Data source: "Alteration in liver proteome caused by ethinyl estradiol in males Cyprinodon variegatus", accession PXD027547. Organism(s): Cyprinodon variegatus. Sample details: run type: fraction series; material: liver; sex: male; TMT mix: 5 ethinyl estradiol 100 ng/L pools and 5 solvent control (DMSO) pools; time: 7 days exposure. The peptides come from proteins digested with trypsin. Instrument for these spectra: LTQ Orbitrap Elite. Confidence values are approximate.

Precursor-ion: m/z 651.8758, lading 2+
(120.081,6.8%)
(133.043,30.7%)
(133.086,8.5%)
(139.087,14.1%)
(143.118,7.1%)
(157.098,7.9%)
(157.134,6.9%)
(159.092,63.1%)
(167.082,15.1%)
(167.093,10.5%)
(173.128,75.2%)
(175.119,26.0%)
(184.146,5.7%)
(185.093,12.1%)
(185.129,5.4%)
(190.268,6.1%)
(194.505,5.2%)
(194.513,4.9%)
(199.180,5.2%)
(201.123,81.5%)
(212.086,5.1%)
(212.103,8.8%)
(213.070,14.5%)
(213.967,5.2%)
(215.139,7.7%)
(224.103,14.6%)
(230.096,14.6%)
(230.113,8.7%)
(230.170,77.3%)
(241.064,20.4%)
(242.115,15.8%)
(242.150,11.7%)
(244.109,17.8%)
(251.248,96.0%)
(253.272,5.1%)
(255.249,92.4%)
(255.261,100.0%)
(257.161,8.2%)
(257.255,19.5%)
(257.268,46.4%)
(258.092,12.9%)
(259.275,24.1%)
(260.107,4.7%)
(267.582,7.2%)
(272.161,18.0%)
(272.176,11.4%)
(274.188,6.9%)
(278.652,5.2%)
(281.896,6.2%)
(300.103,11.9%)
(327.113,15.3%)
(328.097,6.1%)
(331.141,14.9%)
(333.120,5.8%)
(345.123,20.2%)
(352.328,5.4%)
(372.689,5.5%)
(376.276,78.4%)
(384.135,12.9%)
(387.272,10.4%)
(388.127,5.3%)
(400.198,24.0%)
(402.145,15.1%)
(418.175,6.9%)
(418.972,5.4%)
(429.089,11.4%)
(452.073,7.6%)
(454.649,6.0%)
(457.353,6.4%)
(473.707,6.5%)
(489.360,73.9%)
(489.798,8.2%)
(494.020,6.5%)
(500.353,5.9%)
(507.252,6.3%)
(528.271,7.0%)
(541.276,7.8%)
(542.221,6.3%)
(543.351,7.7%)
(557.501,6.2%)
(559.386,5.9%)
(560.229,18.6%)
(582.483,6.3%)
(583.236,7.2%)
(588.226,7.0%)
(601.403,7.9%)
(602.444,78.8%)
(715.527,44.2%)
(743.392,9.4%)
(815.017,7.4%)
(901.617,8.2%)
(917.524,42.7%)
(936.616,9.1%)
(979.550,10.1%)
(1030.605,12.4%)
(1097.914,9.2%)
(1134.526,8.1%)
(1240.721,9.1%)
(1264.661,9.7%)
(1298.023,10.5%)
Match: C(+57.02)PSGWILLK(+229.16) [0.99]
Modifications: carbamidomethylation on C1 and a TMT 6/10/11-plex tag on K9
Molecular formula: C58[13C]4H100N13[15N]O14S
Mass error: +0.1 ppm
Share of listed intensity explained: 34%
Bond coverage: 7 of 8
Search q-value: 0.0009
Source protein: CD209 antigen-like protein C (A0A3Q2DIJ8)
Location: 157-165
Organism: Cyprinodon variegatus
Neutral mass: 1301.737 Da
Order taken from the database: C1-P2
Matched peaks:
133.043: a1
159.092: imm. W
224.103: PSG-H2O internal
230.096: a2
230.170: intact tag
242.115: PSG internal
258.092: b2
327.113: b3-H2O
331.141: SGW internal
345.123: b3
376.276: y1
384.135: b4-H2O
402.145: b4
489.360: y2
541.276: PSGWI internal
560.229: a5
588.226: b5
602.444: y3
715.527: y4
901.617: y5